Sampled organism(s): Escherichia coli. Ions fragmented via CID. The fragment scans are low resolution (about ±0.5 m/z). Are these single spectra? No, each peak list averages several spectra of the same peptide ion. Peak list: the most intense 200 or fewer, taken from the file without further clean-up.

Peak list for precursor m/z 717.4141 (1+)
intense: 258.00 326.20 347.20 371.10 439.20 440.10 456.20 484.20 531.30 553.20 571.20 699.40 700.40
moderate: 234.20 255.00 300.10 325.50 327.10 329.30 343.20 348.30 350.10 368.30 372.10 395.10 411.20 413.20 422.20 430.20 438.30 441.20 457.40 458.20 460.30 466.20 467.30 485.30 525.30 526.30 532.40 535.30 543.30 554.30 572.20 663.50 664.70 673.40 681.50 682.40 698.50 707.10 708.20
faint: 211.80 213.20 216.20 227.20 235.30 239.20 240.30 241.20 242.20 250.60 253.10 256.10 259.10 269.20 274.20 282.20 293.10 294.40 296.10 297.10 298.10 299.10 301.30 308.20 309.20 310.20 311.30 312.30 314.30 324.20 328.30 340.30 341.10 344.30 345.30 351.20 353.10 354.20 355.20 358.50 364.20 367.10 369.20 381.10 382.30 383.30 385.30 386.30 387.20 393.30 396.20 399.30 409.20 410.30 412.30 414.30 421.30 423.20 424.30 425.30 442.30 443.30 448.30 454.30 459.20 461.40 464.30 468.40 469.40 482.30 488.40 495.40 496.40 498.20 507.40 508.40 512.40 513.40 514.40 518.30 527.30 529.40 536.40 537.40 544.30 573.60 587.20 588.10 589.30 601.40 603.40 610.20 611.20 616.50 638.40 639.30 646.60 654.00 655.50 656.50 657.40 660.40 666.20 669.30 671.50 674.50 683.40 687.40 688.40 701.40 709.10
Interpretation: GEALLSK, 99%
Modified residues: none
Calculated monoisotopic mass: 716.4069 Da
Explained intensity: 44%
Bond coverage: 5 of 6
Protein: Ancillary SecYEG translocon subunit (yfgM, P76576)
Location: 165-171
Order taken from the database: G1-E2
Ion assignments:
258.00 → b3
343.20 → a4
347.20 → y3
371.10 → b4
372.10 → b4 13C
456.20 → a5
460.30 → y4
461.40 → y4 13C
466.20 → b5-H2O
467.30 → b5-H2O 13C
484.20 → b5
485.30 → b5 13C
531.30 → y5
532.40 → y5 13C
543.30 → a6
553.20 → b6-H2O
554.30 → b6-H2O 13C
571.20 → b6
572.20 → b6 13C
699.40 → precursor-H2O